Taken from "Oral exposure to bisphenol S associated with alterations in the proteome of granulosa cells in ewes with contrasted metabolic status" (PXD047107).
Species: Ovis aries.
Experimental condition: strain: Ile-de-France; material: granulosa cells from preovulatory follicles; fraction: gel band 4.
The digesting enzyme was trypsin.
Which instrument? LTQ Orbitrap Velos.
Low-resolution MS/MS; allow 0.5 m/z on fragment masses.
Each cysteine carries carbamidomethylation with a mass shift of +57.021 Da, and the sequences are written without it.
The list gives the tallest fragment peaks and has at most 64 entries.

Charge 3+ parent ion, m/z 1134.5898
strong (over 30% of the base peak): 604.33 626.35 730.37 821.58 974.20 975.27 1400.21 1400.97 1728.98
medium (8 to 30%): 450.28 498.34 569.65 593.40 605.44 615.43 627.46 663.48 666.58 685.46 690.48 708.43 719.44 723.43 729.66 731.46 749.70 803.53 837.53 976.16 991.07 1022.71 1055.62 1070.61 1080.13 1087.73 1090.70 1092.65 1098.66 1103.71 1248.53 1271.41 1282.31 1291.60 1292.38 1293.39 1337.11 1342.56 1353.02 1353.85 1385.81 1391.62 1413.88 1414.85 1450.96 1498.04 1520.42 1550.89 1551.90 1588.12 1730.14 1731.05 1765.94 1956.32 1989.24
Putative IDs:
* AVGHLDDLPGTLSDLSDLHAHKLRVDPVNFK plus a sodium ion in place of a proton (+21.982 Da), site not determined: low
Observed mass: 3400.748 Da
Peak labels: {"604.33": "y5", "719.44": "y6", "1087.73": "y9", "1353.02": "y11", "837.53": "y14^2", "626.35": "y16^3", "1989.24": "y17", "1291.60": "y23^2", "1588.12": "y28^2", "593.40": "b6", "708.43": "b7", "821.58": "b8", "1413.88": "b14", "1728.98": "b17", "1342.56": "b25^2", "1400.21": "b26^2", "1498.04": "b28^2", "1070.61": "y9-NH3", "1282.31": "y23-H2O^2", "690.48": "b7-H2O", "803.53": "b8-H2O", "1385.81": "a14", "605.44": "y5 iso1", "1353.85": "y11 iso1", "1730.14": "b17 iso1"}